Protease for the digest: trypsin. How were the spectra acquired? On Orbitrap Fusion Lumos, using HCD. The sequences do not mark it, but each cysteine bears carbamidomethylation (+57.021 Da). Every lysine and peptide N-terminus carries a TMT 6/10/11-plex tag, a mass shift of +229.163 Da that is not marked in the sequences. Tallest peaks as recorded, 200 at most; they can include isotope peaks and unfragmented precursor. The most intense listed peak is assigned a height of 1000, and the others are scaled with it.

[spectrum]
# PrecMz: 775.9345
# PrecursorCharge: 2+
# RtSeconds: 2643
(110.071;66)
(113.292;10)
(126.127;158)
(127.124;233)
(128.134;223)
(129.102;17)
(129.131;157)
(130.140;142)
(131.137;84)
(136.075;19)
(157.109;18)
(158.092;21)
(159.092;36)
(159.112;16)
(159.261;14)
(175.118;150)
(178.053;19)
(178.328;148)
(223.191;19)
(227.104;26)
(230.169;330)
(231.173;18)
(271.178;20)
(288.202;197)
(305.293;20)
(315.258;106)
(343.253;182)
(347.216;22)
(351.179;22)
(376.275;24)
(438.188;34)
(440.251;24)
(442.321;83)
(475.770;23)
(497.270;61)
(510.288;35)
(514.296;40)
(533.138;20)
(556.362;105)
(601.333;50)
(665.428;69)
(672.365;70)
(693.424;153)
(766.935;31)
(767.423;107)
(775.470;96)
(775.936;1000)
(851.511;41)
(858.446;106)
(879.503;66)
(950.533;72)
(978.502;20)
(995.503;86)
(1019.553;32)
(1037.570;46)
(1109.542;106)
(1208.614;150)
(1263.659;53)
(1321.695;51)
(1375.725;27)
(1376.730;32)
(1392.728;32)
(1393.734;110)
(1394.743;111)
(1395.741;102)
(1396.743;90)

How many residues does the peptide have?
11 residues long.

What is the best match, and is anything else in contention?
IVNHWASPELR (99%)

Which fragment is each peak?
110.07 -> imm(H), 126.13 -> tag reporter, 127.12 -> tag reporter, 128.13 -> tag reporter, 129.13 -> tag reporter, 130.14 -> tag reporter, 131.14 -> tag reporter, 157.11 -> y1-H2O, 158.09 -> y1-NH3, 159.09 -> imm(W), 175.12 -> y1, 227.10 -> internal PE, 230.17 -> intact tag, 231.17 -> intact tag 13C, 271.18 -> y2-NH3, 288.20 -> y2, 315.26 -> a1, 343.25 -> b1, 351.18 -> internal VNH, 438.19 -> internal NHW, 440.25 -> b5^2+, 442.32 -> b2, 475.77 -> b6^2+, 497.27 -> y4-NH3, 510.29 -> b7-H2O^2+, 514.30 -> y4, 556.36 -> b3, 601.33 -> y5, 665.43 -> a4, 672.37 -> y6, 693.42 -> b4, 766.94 -> p-H2O^2+, 767.42 -> p-NH3^2+, 775.94 -> p^2+, 851.51 -> a5, 858.45 -> y7, 879.50 -> b5, 950.53 -> b6, 995.50 -> y8, 1019.55 -> b7-H2O, 1037.57 -> b7, 1109.54 -> y9, 1208.61 -> y10, 1263.66 -> b9, 1376.73 -> b10

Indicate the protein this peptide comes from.
Protein transport protein Sec16A (SEC16A, O15027), residues 308 to 318.